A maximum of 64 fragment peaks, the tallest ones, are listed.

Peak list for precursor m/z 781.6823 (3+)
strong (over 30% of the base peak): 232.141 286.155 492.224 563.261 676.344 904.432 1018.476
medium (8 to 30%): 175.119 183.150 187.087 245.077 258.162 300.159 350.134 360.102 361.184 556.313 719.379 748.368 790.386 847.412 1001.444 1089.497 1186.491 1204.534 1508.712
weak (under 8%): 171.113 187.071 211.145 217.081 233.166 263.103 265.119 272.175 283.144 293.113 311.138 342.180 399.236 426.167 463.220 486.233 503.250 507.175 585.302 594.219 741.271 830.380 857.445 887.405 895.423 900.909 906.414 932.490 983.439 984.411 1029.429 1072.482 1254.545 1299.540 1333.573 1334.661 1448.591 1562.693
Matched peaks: 175.119: y1 +R, 232.141: y2 +G, 361.184: y3 +E, 492.224: y4 +M, 563.261: y5 +A, 676.344: y6 +L, 790.386: y7 +N, 847.412: y8 +G, 904.432: y9 +G, 1018.476: y10 +N, 1089.497: y11 +A, 1204.534: y12 +D, 1333.573: y13 +E, 1448.591: y14 +D, 1029.429: y19 2+, 286.155: b2 +VW, 399.236: b3 +L, 585.302: b5 +GE, 748.368: b6 +Y, 895.423: b7 +F, 1254.545: b10 +DED, 830.380: y8-NH3, 887.405: y9-NH3, 1001.444: y10-NH3, 1072.482: y11-NH3, 258.162: a2, 171.113: internal LG, 187.071: internal GE, 217.081: internal DE-CO, 245.077: internal DE, 263.103: internal FD, 265.119: internal EY-CO, 283.144: internal YF-CO, 293.113: internal EY, 311.138: internal YF, 342.180: internal GGNL, 350.134: internal GEY, 360.102: internal DED, 426.167: internal YFD, 463.220: internal LGEY, 486.233: internal WLGE, 507.175: internal FDED
Putative peptide: VWLGEYFDEDANGGNLAMEGR 99%
Calculated monoisotopic mass: 2342.0274 Da; Matched intensity: 82%; Organism: Verticillium dahliae; Precursor neutral mass: 2342.025 Da

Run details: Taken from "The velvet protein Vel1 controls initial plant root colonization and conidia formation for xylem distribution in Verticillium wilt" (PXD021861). The biological source of the sample is Verticillium dahliae JR2. Experimental condition: strain: JR2; material: mycelium; medium: potato dextrose medium; time: 72 h growth; extract: GFP-Trap affinity pull-down. The proteins were cleaved with trypsin. Acquisition was done on Q Exactive HF. Fragment peaks have been charge-reduced to 1+ wherever their charge could be determined.